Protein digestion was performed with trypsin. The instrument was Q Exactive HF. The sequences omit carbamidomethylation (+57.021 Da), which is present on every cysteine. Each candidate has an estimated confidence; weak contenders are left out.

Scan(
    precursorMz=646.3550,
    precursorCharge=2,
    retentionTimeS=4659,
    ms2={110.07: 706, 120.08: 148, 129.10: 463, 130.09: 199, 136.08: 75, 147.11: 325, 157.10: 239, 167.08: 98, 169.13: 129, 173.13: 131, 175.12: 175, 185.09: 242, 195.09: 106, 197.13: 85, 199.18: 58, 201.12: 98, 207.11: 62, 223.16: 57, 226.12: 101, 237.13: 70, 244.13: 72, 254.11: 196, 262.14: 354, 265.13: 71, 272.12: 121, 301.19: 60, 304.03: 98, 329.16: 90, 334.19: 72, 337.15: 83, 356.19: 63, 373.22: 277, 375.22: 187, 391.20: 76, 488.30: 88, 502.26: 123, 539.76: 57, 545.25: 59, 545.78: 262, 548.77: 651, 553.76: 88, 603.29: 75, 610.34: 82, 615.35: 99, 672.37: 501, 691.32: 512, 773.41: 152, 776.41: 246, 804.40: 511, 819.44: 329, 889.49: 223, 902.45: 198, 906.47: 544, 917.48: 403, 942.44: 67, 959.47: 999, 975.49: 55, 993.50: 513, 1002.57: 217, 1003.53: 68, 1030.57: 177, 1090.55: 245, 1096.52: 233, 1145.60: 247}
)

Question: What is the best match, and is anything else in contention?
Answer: RGDFSQILLDK (prob. 99%)

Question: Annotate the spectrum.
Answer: b6 691.32, b7 804.40, y1-H2O 129.10, b8 917.48, y2 262.14, y1 147.11, b10 1145.60, a7 776.41, a8 889.49, a9 1002.57, y1-NH3 130.09, y3 375.22, b9 1030.57, imm. F 120.08, b3 329.16, y4 488.30, b6-H2O++ 337.15, y2-H2O 244.13, b5-H2O 545.25
Likely interfering peptide: LSPSSFGLEPTR (2+, m/z 645.84): y1 175.12, b2 201.12, y3 373.22, y4 502.26, y6 672.37, y7 819.44, y8 906.47, y9 993.50, y10 1090.55